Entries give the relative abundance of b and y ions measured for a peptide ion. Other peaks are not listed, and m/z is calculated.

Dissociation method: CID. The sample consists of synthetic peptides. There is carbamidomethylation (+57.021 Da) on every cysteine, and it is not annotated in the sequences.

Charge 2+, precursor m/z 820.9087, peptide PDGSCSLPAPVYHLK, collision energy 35
<peaks>
[270.1085,20] <b_3>
[357.1405,20] <b_4>
[397.2558,20] <y_3>
[414.2423,10] <y_7 2+>
[517.1711,30] <b_5>
[560.3191,60] <y_4>
[604.2031,10] <b_6>
[691.3139,80] <b_13 2+>
[714.8688,120] <y_13 2+>
[717.2872,120] <b_7>
[747.8559,90] <b_14 2+>
[756.4403,240] <y_6>
[772.3823,20] <y_14 2+>
[827.4774,20] <y_7>
[885.3771,50] <b_9>
[924.5302,1000] <y_8>
[1037.6143,90] <y_9>
[1081.4983,30] <b_11>
[1124.6462,90] <y_10>
[1244.5616,40] <b_12>
[1284.6769,40] <y_11>
[1381.6205,20] <b_13>
[1428.7303,10] <y_13>
</peaks>

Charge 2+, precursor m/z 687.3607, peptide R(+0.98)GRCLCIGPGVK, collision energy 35
<peaks>
[246.1812,20] <y_2>
[371.2150,20] <b_3>
[400.2554,110] <y_4>
[457.2769,200] <y_5>
[487.7366,20] <b_8 2+>
[536.2629,30] <b_9 2+>
[564.7737,60] <b_10 2+>
[570.3610,60] <y_6>
[580.3074,30] <y_10 2+>
[608.8181,1000] <y_11 2+>
[614.3079,60] <b_11 2+>
[644.3297,100] <b_5>
[730.3916,50] <y_7>
[804.3604,20] <b_6>
[843.4757,20] <y_8>
[917.4444,180] <b_7>
[974.4659,150] <b_8>
[1003.5063,40] <y_9>
[1128.5400,40] <b_10>
[1216.6289,30] <y_11>
[1227.6085,80] <b_11>
</peaks>

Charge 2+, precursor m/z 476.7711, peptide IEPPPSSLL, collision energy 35
<peaks>
[243.1339,483] <b_2>
[245.1860,517] <y_2>
[332.2180,103] <y_3>
[340.1867,69] <b_3>
[419.2500,207] <y_4>
[437.2395,379] <b_4>
[516.3028,345] <y_5>
[534.2922,138] <b_5>
[613.3555,103] <y_6>
[621.3243,172] <b_6>
[708.3563,758] <b_7>
[710.4083,483] <y_7>
[821.4404,1000] <b_8>
[839.4509,103] <y_8>
</peaks>

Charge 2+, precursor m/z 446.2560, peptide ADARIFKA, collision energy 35
<peaks>
[187.0713,20] <b_2>
[218.1499,20] <y_2>
[317.7054,60] <y_5 2+>
[353.2239,1000] <y_6 2+>
[365.2183,10] <y_3>
[401.7321,80] <b_7 2+>
[410.7374,120] <y_7 2+>
[414.2096,20] <b_4>
[527.2936,40] <b_5>
[674.3621,230] <b_6>
[705.4406,20] <y_6>
</peaks>

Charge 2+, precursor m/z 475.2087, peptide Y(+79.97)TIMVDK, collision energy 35
<peaks>
[147.1128,90] <y_1>
[262.1397,840] <y_2>
[345.0846,360] <b_2>
[361.2082,580] <y_3>
[458.1687,400] <b_3>
[492.2487,1000] <y_4>
[589.2092,320] <b_4>
[605.3327,800] <y_5>
[688.2776,610] <b_5>
[706.3804,70] <y_6>
[803.3045,340] <b_6>
</peaks>